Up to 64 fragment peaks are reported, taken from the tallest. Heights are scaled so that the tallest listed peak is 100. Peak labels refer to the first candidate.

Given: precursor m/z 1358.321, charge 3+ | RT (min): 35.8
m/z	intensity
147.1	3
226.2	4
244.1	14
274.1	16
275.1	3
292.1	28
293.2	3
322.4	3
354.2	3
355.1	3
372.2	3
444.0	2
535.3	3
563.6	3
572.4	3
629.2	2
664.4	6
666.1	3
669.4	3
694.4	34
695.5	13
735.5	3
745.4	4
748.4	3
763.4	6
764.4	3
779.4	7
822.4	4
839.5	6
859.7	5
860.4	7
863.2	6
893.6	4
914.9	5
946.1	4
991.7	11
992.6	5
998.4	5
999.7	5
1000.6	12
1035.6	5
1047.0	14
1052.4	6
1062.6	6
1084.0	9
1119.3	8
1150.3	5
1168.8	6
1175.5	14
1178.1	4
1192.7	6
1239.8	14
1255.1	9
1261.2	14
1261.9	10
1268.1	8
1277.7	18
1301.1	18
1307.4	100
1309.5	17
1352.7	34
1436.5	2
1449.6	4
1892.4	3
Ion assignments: 147.1 is y1, 244.1 is y2, 372.2 is y3, 735.5 is y6, 822.4 is y7, 893.6 is y8, 1261.2 is y37^3, 292.1 is b3, 763.4 is b8, 1062.6 is b11, 1175.5 is b24^2, 1268.1 is b26^2, 1309.5 is b39^3, 226.2 is y2-18, 354.2 is y3-18, 1255.1 is y37-18^3, 274.1 is b3-18, 745.4 is b8-18, 764.4 is b8 M+1
Peptide matches:
* GPHPSSTVGLEEDSGKESSSPVALKGQGQGFQASAEYQPK with an M+1 precursor [0.70]
* another sequence or form [0.30]
Precursor neutral mass: 4071.941 Da (M+1 peak)

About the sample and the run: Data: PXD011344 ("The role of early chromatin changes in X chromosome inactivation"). Sample: Mus musculus. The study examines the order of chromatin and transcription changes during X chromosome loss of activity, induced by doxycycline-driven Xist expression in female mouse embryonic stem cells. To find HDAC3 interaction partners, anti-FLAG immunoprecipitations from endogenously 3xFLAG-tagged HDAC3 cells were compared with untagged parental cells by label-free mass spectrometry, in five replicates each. The sample: strain: TX1072 female embryonic stem cell line or derived clone; material: embryonic stem cell nuclear extract; extract: anti-FLAG immunoprecipitation, on-bead digest. The sample was digested using trypsin. Acquisition: HCD on Orbitrap Fusion. The fragment scans are low resolution (about ±0.5 m/z).